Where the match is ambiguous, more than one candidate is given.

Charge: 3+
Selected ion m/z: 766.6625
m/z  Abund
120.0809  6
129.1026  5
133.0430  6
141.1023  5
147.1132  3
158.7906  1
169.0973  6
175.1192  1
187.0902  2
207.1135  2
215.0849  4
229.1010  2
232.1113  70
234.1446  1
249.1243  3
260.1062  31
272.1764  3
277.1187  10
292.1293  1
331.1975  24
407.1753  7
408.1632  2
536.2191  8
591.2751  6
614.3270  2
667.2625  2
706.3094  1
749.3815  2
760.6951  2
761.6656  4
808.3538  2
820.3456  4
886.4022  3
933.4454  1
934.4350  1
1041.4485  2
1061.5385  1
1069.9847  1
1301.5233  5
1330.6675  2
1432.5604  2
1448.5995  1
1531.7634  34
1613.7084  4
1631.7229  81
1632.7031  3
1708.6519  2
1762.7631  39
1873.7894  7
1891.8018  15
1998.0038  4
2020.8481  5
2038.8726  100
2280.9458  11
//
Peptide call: C[Carbamidomethyl]VFEMPN[Deamidated]ENDKLNDMEPSK
Confidence: 0.65
Alternatives: C[Carbamidomethyl]VFEMPNEN[Deamidated]DKLNDMEPSK (0.30)
Positional isomers that this scan does not fully resolve.
Source protein: Vesicle-associated membrane protein-associated protein A (VAPA, Q9P0L0); Residues: 128-146; Species: Homo sapiens; Measured neutral mass: 2296.966 Da
Fragment assignments (first sequence): 120.0809 imm(F) | 129.1026 y1-H2O | 133.0430 a1 | 147.1132 y1 | 229.1010 internal MP | 232.1113 a2 | 234.1446 y2 | 249.1243 internal FE-CO | 260.1062 b2 | 277.1187 internal FE | 331.1975 y3 | 407.1753 b3 | 536.2191 b4 | 591.2751 y5 | 667.2625 b5 | 706.3094 y6 | 820.3456 y7 | 933.4454 y8 | 1061.5385 y9 | 1613.7084 y14-H2O | 1631.7229 y14 | 1762.7631 y15 | 1873.7894 y16-H2O | 1891.8018 y16 | 2020.8481 y17-H2O | 2038.8726 y17

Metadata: The origin of the sample is Homo sapiens. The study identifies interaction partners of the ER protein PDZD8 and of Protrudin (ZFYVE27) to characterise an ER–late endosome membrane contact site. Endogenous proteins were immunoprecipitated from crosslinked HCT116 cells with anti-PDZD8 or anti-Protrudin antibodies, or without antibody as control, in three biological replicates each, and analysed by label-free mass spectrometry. Digestion: trypsin. Tandem mass spectra were obtained on Q Exactive Plus. Peaks come from MaxQuant's processed lists, in which most multiply charged fragments are given as 1+.